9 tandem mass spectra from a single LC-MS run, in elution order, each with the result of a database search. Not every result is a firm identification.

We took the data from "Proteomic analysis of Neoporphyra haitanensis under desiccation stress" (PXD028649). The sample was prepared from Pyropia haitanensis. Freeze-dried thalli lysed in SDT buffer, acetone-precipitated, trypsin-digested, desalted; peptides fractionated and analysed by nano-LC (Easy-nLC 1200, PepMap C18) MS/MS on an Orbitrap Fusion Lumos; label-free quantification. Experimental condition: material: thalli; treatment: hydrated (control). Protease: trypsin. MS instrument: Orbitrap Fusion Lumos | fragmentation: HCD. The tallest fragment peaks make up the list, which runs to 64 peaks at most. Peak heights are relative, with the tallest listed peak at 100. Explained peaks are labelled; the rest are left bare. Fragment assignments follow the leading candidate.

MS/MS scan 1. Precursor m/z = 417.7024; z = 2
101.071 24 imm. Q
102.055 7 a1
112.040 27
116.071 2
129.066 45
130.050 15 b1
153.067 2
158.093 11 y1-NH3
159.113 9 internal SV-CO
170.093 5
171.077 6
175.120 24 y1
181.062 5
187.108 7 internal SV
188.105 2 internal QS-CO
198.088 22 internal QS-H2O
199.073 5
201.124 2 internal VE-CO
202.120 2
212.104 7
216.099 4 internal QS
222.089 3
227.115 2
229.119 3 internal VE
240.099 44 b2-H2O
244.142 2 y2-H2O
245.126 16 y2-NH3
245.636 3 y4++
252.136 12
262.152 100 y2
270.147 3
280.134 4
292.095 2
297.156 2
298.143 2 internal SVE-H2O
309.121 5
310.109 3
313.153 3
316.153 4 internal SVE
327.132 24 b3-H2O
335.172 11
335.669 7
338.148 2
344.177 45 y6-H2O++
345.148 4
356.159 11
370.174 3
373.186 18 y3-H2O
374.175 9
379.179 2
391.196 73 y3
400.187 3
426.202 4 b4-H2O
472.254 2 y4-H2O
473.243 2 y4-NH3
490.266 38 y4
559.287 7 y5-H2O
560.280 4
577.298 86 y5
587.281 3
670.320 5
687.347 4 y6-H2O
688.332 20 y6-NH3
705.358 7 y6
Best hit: [Acetyl]-SQSVESR [99%]
Explained intensity: 75%
Observed mass: 833.390 Da

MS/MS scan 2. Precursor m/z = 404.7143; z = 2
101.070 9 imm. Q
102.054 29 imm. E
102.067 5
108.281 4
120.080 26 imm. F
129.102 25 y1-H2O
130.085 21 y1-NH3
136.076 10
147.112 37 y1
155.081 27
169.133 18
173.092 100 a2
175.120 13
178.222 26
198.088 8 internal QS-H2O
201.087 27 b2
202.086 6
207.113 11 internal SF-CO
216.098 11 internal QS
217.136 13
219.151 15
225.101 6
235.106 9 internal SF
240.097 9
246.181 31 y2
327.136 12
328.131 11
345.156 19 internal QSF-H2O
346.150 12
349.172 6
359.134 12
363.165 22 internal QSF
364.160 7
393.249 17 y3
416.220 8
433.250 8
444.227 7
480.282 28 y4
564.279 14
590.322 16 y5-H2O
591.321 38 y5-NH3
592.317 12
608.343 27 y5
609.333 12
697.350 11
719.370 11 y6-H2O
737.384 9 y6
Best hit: AEQSFVK [95%]
Explained intensity: 65%
Observed mass: 807.414 Da

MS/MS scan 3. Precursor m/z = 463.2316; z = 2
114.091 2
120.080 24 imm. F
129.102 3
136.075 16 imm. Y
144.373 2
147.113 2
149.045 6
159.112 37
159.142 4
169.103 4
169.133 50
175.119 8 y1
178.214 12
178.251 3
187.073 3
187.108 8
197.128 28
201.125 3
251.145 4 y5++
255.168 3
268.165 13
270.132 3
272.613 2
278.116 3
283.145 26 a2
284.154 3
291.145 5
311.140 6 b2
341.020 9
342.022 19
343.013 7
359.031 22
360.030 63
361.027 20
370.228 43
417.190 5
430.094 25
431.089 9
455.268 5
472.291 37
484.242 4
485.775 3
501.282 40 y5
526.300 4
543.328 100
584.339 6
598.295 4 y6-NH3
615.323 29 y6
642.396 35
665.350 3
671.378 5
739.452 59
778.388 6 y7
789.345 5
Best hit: FYNPASAR [70%]; something else [30%]
Observed mass: 924.449 Da

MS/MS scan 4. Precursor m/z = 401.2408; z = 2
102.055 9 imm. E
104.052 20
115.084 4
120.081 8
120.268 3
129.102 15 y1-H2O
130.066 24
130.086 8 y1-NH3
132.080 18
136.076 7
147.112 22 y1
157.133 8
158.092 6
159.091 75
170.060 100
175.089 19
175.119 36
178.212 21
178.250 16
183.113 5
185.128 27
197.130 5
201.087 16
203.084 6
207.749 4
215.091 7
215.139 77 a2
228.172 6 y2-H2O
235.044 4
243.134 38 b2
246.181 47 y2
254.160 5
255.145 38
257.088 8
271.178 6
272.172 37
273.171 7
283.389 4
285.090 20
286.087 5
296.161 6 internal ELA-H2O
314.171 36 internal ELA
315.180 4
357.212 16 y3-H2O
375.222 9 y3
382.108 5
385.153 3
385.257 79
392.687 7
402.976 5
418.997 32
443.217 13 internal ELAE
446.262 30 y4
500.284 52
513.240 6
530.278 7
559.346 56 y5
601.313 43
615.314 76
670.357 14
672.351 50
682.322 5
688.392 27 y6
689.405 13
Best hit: LELAEVK [95%]
Explained intensity: 30%
Observed mass: 800.467 Da

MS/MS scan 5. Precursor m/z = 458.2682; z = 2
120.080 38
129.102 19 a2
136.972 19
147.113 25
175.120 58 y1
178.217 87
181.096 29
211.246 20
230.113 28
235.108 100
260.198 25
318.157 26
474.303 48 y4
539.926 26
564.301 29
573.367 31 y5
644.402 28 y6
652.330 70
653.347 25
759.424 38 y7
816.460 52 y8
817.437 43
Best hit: VGDAVSVLR [98%]
Explained intensity: 32%
Observed mass: 914.522 Da

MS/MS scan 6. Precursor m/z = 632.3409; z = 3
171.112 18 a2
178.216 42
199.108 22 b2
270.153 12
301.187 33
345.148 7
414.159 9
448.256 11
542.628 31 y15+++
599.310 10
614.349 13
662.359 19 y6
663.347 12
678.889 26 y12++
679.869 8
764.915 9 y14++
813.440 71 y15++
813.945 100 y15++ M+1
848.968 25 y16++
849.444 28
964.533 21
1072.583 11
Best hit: TPAPGDQRPTIVPTGPYK [90%]
Explained intensity: 60%
Observed mass: 1894.001 Da

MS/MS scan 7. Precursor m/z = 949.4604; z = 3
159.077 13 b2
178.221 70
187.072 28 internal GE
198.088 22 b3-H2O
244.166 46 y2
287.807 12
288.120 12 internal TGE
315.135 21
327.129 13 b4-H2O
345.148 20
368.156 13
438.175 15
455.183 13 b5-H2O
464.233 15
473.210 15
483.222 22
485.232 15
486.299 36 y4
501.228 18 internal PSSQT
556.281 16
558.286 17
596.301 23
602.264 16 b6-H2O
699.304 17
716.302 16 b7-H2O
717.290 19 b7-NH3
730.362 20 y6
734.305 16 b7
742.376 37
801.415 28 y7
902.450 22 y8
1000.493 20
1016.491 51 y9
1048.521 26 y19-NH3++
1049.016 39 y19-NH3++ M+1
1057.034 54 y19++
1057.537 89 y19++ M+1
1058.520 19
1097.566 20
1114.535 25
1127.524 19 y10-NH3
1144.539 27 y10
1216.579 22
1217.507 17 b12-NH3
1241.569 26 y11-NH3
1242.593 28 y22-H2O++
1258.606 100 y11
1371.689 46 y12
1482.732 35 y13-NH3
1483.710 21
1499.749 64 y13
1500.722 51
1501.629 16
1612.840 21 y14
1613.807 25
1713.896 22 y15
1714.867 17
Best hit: GTGEQFNPSSQTIQINQNTAEDNKPK [99%]
Explained intensity: 64%
Observed mass: 2845.359 Da

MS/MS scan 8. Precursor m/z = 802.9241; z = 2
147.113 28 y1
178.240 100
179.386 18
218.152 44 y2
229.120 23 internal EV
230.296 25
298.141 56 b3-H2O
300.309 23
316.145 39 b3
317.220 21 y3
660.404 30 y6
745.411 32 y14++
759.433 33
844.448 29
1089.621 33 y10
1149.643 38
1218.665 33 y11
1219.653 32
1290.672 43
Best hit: DSLAESDKVTLEVAK [99%]
Explained intensity: 50%
Observed mass: 1603.834 Da

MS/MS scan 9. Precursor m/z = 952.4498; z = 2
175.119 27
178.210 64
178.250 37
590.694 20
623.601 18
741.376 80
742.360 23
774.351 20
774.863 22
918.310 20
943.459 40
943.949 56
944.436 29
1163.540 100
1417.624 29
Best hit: unidentified
Observed mass: 1902.885 Da